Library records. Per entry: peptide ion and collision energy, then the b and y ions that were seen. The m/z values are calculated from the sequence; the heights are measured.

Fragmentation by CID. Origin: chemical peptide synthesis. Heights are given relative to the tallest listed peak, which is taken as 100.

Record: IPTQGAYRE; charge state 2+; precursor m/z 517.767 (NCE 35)
211.144 3 b2
304.162 2 y2
312.192 1 b3
362.175 1 y6++
412.698 6 y7++
440.250 4 b4
444.240 7 b8++
461.225 100 y8++
467.225 4 y3
497.272 3 b5
538.262 4 y4
595.283 21 y5
723.342 21 y6
824.390 18 y7
921.442 7 y8

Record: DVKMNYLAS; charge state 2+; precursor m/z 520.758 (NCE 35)
177.087 4 y2
215.103 3 b2
290.171 2 y3
343.198 2 b3
432.718 17 b7++
453.234 15 y4
463.244 1 y8++
468.236 100 b8++
474.238 2 b4
588.281 4 b5
698.318 2 y6
751.344 8 b6
826.413 10 y7
864.428 24 b7
935.466 13 b8

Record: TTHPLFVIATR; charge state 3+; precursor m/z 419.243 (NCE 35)
175.119 2 y1
230.648 35 y4++
276.167 19 y2
280.182 16 y5++
340.162 2 b3
347.204 77 y3
349.187 9 b6++
353.716 5 y6++
398.721 100 b7++
410.258 1 y7++
437.214 5 b4
455.263 70 b8++
458.784 2 y8++
460.288 72 y4
490.782 19 b9++
527.314 2 y9++
541.306 3 b10++
550.298 4 b5
559.356 9 y5
697.367 24 b6
706.425 1 y6
796.435 37 b7

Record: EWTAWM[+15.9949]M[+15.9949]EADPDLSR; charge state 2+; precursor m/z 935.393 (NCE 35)
375.235 10 y3
417.177 3 b3
451.714 5 y8++
488.214 2 b4
490.262 3 y4
587.315 100 y5
598.750 4 y10++
674.293 4 b5
691.789 17 y11++
702.342 42 y6
727.308 11 y12++
773.379 16 y7
777.832 21 y13++
821.329 5 b6
870.871 2 y14++
902.421 17 y8
968.364 8 b7
1049.457 21 y9
1097.407 4 b8
1168.444 12 b9
1196.492 30 y10
1283.471 36 b10
1382.572 17 y11
1453.609 9 y12
1495.550 3 b12
1554.656 3 y13
1608.635 4 b13
1695.667 2 b14

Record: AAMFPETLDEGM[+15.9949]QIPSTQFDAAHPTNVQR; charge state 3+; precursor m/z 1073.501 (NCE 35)
421.190 2 b4
497.265 2 y9++
628.313 2 y11++
647.286 1 b6
714.389 9 y6
742.866 1 y13++
786.382 2 y14++
834.908 63 y15++
851.448 3 y7
861.417 3 b8
891.450 4 y16++
922.485 2 y8
955.479 6 y17++
976.444 4 b9
993.522 4 y9
1028.997 6 y18++
1057.508 10 y19++
1105.487 2 b10
1122.029 12 y20++
1179.543 22 y21++
1236.085 5 y22++
1253.057 2 b23++
1255.618 1 y11
1286.608 8 y23++
1351.130 4 y24++
1352.107 2 b25++
1399.656 100 y25++
1437.603 2 b13
1473.190 6 y26++
1538.711 2 y27++
1550.687 13 b14
1668.809 2 y15

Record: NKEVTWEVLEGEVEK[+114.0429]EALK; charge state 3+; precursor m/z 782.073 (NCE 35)
243.145 10 b2
260.197 5 y2
331.234 12 y3
351.711 2 y5++
372.188 14 b3
379.695 2 b6++
416.232 3 y6++
444.217 6 b7++
460.277 18 y4
465.766 16 y7++
471.256 25 b4
493.751 10 b8++
530.288 7 y8++
550.293 8 b9++
558.798 24 y9++
572.304 11 b5
614.814 21 b10++
623.320 16 y10++
643.325 6 b11++
679.862 23 y11++
702.414 40 y5
707.846 16 b12++
729.396 24 y12++
757.380 17 b13++
758.383 29 b6
793.917 4 y13++
821.902 4 b14++
831.457 65 y6
887.426 48 b7
930.525 57 y7
937.481 38 y15++
942.971 26 b15++
986.494 63 b8
1007.492 15 b16++
1043.010 36 b17++
1051.536 100 y17++
1059.568 17 y8
1099.578 77 b9
1115.584 4 y18++
1116.589 64 y9
1228.621 25 b10
1245.632 23 y10
1285.642 4 b11
1358.716 12 y11
1414.685 9 b12
1457.785 2 y12
1513.753 5 b13
1642.796 2 b14

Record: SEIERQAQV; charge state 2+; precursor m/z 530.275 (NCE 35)
217.082 7 b2
246.145 6 y2
317.182 2 y3
330.166 3 b3
407.706 5 b7++
422.238 12 y7++
445.241 4 y4
459.209 3 b4
471.736 100 b8++
601.342 5 y5
615.310 5 b5
730.384 7 y6
743.368 6 b6
814.405 19 b7
843.468 9 y7
942.464 3 b8

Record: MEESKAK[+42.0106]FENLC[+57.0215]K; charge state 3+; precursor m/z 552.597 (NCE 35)
261.090 12 b2
307.143 1 y2
390.133 2 b3
405.694 2 y6++
423.705 3 b7++
497.239 1 b8++
526.266 1 y8++
534.270 6 y4
590.313 3 y9++
633.829 17 y10++
663.313 3 y5
675.324 1 b11++
698.350 100 y11++
755.339 2 b12++
762.872 66 y12++
810.381 5 y6
846.403 1 b7